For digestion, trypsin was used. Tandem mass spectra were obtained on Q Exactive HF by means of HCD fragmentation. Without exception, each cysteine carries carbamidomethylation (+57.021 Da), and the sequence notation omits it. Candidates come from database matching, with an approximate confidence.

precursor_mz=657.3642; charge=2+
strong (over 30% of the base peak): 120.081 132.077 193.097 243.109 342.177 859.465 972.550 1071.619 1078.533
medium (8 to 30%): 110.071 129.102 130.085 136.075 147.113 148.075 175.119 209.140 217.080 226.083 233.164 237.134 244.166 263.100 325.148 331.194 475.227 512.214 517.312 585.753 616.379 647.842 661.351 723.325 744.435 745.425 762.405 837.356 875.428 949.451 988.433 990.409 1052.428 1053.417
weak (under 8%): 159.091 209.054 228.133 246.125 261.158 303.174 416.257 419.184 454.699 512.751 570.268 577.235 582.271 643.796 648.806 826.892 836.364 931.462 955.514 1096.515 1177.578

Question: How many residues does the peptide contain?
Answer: 11 residues in total.

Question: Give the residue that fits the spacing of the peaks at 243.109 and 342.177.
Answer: Taking the difference yields 99.068, in agreement with valine (V), residue mass 99.068.

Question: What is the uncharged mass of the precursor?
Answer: Multiplying (m/z − 1.00728) by 2 gives a neutral mass of 1312.714 Da.

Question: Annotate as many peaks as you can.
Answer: y1 +R at 175.12; y2 +Q at 303.17; y3 +L at 416.26; y4 +T at 517.31; y5 +V at 616.38; y6 +Q at 744.44; y7 +D at 859.47; y8 +L at 972.55; y9 +V at 1071.62; b2 +NQ at 243.11; b3 +V at 342.18; y8-NH3 at 955.51; b2-NH3 at 226.08; b3-NH3 at 325.15; internal QV at 228.13

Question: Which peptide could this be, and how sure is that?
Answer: NQVLDQVTLQR (99%)